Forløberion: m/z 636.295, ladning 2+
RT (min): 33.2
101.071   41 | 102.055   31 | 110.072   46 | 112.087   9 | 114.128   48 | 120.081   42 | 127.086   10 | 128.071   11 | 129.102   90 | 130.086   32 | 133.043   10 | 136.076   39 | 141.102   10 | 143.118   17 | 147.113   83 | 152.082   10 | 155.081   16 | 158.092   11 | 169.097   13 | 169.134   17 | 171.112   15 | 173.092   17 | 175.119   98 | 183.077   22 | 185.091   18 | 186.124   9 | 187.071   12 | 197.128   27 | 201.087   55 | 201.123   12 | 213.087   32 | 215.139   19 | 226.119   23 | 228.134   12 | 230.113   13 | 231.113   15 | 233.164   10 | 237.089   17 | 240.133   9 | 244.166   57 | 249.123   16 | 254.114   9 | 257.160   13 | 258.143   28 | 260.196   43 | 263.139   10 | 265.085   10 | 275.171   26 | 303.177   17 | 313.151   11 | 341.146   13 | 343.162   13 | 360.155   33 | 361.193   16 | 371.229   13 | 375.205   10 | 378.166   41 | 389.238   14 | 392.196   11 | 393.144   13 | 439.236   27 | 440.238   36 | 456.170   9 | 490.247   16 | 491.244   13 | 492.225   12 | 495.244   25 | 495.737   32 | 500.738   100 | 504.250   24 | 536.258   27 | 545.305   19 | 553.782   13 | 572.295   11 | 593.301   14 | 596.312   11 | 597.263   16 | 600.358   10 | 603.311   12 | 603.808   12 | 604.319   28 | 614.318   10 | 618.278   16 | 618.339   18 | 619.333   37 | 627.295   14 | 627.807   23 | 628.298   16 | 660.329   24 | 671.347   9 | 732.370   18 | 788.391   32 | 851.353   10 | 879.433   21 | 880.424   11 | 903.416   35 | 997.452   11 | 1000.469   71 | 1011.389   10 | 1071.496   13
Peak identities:
175.12 → y_1
303.18 → y_2
545.31 → y_4
660.33 → y_5
788.39 → y_6
903.42 → y_7
1000.47 → y_8
500.74 → y_8²⁺
536.26 → y_9²⁺
201.09 → b_2
158.09 → y_1-NH3
492.23 → y_8-NH3²⁺
183.08 → b_2-H2O
254.11 → b_3-H2O
102.06 → a_1
173.09 → a_2
627.30 → parent-H2O²⁺
240.13 → internal-AAP
341.15 → internal-PDQ
456.17 → internal-PDQD
101.07 → Q immonium
112.09 → R-NH3 immonium
Proposed peptide: EAAPDQDEIQR, near certain
PTMs: none
Chemical formula: C51H82N16O22
Intensity explained: 29%
Bonds covered: 8 of 10
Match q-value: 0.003
Species: Homo sapiens
Neutral mass: 1270.575 Da
Specificity: one end was not made by the enzyme
Order not fixed by the main ion series: E1-A2, E8-I9

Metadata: Biological source: Homo sapiens. enzyme=trypsin. Mass spectrometer: Q Exactive Plus. Fragmentation method: HCD.